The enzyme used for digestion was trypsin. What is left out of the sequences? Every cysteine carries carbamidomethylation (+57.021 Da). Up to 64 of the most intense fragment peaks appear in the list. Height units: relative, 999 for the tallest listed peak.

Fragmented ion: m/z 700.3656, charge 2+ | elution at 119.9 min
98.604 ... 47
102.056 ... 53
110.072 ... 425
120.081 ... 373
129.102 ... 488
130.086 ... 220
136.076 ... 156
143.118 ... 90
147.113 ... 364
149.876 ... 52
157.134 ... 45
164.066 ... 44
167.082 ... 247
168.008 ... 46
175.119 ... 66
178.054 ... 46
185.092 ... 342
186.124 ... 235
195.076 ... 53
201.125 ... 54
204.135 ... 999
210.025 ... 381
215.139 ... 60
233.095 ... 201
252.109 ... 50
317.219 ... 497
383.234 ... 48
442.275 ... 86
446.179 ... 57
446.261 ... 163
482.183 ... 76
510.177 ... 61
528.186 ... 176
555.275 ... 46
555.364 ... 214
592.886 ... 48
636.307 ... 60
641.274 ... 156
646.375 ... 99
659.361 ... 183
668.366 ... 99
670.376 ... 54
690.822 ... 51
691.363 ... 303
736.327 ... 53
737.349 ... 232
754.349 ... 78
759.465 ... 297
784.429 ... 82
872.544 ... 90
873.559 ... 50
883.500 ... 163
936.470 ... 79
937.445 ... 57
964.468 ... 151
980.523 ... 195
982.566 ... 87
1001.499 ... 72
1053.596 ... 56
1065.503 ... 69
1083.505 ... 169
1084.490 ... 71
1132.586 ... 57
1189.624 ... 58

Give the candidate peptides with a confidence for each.
1. EM[Oxidation]NHILSIEIGK (high, 99%)

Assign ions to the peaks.
y1 (147.113) | y2 (204.135) | y3 (317.219) | y4 (446.261) | y6 (646.375) | y7 (759.465) | y8 (872.544) | b4 (528.186) | b5 (641.274) | b6 (754.349) | b9 (1083.505) | y1-H2O (129.102) | y1-NH3 (130.086) | y2-H2O (186.124) | b4-H2O (510.177) | b8-H2O (936.470) | b8-NH3 (937.445) | b9-H2O (1065.503) | b11-CH4SO (1189.624) | a1 (102.056) | prec-CH4SO 2+ (668.366) | prec-H2O 2+ (691.363) | LS internal (201.125) | NH internal (252.109) | imm. H (110.072)